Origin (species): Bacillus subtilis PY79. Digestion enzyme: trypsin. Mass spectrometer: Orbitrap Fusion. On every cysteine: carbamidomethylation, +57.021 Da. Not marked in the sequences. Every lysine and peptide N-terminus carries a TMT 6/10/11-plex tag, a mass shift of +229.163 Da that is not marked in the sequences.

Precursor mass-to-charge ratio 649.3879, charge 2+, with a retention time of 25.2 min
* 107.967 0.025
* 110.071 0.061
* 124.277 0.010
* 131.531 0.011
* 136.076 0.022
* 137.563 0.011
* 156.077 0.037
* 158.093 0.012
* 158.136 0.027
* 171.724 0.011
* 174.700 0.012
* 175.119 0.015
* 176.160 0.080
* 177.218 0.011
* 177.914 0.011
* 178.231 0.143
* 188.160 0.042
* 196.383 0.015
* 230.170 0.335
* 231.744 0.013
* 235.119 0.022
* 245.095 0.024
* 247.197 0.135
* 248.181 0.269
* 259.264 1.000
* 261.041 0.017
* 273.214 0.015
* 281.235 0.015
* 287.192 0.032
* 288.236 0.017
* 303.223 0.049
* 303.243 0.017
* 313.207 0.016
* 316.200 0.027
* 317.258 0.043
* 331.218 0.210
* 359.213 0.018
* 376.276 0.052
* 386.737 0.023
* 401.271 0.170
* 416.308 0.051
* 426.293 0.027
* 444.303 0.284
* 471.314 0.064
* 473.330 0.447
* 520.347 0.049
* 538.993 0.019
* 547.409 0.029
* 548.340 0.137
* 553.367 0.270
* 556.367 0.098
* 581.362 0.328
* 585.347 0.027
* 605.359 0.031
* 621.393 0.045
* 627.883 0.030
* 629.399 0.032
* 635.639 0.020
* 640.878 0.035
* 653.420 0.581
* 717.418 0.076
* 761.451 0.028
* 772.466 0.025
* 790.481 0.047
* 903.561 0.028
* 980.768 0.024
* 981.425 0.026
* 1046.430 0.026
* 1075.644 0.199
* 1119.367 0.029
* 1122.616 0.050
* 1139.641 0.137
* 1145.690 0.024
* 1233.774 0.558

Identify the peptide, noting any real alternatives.
TLHPM(ox)PK
Posterior probability: 98%

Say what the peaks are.
376.276 -> y1; 473.330 -> y2; 717.418 -> y4; 359.213 -> y4^2; 331.218 -> b1; 444.303 -> b2; 581.362 -> b3; 556.367 -> y3-64; 653.420 -> y4-64; 790.481 -> y5-64; 903.561 -> y6-64; 426.293 -> b2-18; 761.451 -> b5-64; 303.223 -> a1; 416.308 -> a2; 553.367 -> a3; 640.878 -> precursor-17^2; 110.071 -> immonium H; 230.170 -> cleaved tag

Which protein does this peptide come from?
Coproporphyrinogen III oxidase (cgoX, P32397), residues 102 to 108.

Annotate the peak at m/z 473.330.
m/z 473.330 is due to y2, that is, the last 2 residues (PK), charge 1+.

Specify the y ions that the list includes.
y1, y2 and y4.